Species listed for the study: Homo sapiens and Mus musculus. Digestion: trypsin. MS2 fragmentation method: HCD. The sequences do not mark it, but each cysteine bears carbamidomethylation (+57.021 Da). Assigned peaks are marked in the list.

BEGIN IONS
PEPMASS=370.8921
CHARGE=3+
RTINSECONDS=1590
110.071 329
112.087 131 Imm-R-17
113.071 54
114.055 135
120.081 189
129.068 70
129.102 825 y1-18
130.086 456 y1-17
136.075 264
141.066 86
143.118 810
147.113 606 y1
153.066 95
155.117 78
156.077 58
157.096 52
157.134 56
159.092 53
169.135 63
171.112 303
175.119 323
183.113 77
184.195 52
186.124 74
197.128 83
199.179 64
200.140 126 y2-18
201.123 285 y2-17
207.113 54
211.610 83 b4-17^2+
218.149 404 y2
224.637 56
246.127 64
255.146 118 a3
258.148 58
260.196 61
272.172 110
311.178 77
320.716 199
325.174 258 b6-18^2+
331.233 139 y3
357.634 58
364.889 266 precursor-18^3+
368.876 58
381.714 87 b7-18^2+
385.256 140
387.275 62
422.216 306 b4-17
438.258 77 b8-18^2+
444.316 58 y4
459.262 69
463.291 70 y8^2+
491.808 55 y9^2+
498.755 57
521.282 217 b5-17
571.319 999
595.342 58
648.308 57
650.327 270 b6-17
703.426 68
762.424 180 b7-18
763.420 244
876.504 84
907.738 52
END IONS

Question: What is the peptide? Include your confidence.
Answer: {"QGPRVEILAK": 0.99}